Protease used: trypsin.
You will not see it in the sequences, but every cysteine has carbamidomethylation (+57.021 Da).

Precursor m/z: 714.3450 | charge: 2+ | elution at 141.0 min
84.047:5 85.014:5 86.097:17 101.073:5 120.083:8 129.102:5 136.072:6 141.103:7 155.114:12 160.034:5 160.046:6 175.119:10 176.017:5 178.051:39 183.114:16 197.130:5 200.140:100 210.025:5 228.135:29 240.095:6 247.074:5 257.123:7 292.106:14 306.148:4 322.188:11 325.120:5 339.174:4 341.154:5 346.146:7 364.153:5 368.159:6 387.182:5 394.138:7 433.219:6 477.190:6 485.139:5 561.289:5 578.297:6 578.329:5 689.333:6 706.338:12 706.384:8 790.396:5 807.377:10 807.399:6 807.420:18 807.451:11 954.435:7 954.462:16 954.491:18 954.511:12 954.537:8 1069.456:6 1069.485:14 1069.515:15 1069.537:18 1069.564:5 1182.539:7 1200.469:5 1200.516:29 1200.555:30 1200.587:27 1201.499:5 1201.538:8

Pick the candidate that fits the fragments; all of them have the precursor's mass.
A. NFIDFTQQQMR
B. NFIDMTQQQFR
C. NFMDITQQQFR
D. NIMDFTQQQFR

D, which is NIMDFTQQQFR.

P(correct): 0.99
Annotated peaks: 200.140 [a2], 1200.555 [y9], 228.135 [b2], 807.420 [y6], 954.491 [y7], 86.097 [immonium L/I], 1069.515 [y8], 322.188 [y2], 175.119 [y1], 706.384 [y5], 120.083 [immonium F], 1201.538 [y9 isotope], 346.146 [int DFT-H2O], 257.123 [int QQ], 1182.539 [y9-H2O], 578.297 [y4], 433.219 [y3-NH3], 689.333 [y5-NH3], 247.074 [int MD], 101.073 [immonium Q], 364.153 [int DFT], 561.289 [y4-NH3], 790.396 [y6-NH3], 84.047 [immonium Q-NH3]